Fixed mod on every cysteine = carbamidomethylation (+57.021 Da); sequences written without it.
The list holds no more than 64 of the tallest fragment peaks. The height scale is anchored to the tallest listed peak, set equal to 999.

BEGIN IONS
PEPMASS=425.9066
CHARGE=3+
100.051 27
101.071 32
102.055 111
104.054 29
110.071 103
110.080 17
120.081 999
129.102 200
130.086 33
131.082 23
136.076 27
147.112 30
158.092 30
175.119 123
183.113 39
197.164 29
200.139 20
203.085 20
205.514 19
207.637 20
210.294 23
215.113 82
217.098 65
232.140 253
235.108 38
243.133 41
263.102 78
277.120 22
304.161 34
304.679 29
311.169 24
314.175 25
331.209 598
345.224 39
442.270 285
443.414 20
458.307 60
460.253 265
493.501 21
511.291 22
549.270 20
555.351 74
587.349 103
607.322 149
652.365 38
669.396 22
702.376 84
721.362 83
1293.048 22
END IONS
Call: KAEIINFEVGR [near certain]
Modifications: none
Calculated mass: 1274.6983 Da
Matched intensity: 72%
Bonds covered: 8 of 10
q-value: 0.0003
From protein: BRO1 domain-containing protein (NEMVEDRAFT_v1g181204, A7RRP2)
Position in protein: 374-384
Order taken from the database: K1-A2, E3-I4
Marked peaks:
- 102.06: immonium E
- 120.08: immonium F
- 158.09: y1-NH3
- 175.12: y1
- 183.11: b2-NH3
- 200.14: b2
- 215.11: y2-NH3
- 232.14: y2
- 243.13: internal EI
- 277.12: internal FE
- 304.16: y5²⁺
- 311.17: b3-H2O
- 331.21: y3
- 442.27: b4
- 460.25: y4
- 555.35: b5
- 607.32: y5
- 652.37: b6-NH3
- 669.40: b6
- 721.36: y6

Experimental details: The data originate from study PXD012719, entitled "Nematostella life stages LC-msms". Species of origin: Nematostella vectensis. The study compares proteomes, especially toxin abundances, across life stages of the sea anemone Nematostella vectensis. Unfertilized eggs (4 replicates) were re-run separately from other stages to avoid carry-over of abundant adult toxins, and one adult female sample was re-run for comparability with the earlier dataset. The protease used was trypsin. The instrument in this experiment was Q Exactive. Processing: isotope clusters collapsed and converted to charge 1; other peaks left as measured.